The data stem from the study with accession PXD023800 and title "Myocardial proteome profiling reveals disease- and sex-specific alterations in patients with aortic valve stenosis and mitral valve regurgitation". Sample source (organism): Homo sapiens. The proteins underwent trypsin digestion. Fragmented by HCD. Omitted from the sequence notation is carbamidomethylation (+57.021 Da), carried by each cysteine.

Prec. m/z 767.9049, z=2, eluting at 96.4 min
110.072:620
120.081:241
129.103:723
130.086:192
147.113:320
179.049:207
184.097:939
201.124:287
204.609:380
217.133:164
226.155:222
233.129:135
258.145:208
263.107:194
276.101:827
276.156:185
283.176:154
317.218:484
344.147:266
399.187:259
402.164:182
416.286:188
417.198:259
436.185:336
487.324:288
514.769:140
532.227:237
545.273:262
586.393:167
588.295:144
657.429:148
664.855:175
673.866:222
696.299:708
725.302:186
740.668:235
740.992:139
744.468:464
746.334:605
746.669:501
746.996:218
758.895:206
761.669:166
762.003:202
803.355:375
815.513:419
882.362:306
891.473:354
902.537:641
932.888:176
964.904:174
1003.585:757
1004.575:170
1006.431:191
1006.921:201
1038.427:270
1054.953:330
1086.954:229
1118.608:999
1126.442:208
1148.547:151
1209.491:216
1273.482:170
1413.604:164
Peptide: TSK[+100.0160]DTSASAVAVGLK
Reliability: fairly high
Chemical formula: C64H111N17O26
Mass error: +4.3 ppm
Matched intensity: 37%
Neutral mass: 1533.795 Da
Stretches of unproven order: T1-S2, G13-L14
Fragment annotation:
110.072:620 = unknown
120.081:241 = unknown
129.103:723 = y1-H2O
130.086:192 = y1-NH3
147.113:320 = y1
179.049:207 = unknown
184.097:939 = unknown
201.124:287 = unknown
204.609:380 = unknown
217.133:164 = unknown
226.155:222 = unknown
233.129:135 = unknown
258.145:208 = internal-SAV
263.107:194 = unknown
276.101:827 = unknown
276.156:185 = unknown
283.176:154 = unknown
317.218:484 = y3
344.147:266 = unknown
399.187:259 = b3-H2O
402.164:182 = unknown
416.286:188 = y4
417.198:259 = b3
436.185:336 = unknown
487.324:288 = y5
514.769:140 = unknown
532.227:237 = b4
545.273:262 = unknown
586.393:167 = y6
588.295:144 = unknown
657.429:148 = y7
664.855:175 = y13-H2O²⁺
673.866:222 = y13²⁺
696.299:708 = unknown
725.302:186 = unknown
740.668:235 = unknown
740.992:139 = unknown
744.468:464 = y8
746.334:605 = unknown
746.669:501 = unknown
746.996:218 = unknown
758.895:206 = parent-H2O²⁺
761.669:166 = unknown
762.003:202 = unknown
803.355:375 = unknown
815.513:419 = y9
882.362:306 = unknown
891.473:354 = unknown
902.537:641 = y10
932.888:176 = unknown
964.904:174 = unknown
1003.585:757 = y11
1004.575:170 = unknown
1006.431:191 = unknown
1006.921:201 = unknown
1038.427:270 = unknown
1054.953:330 = unknown
1086.954:229 = unknown
1118.608:999 = y12
1126.442:208 = unknown
1148.547:151 = unknown
1209.491:216 = unknown
1273.482:170 = unknown
1413.604:164 = unknown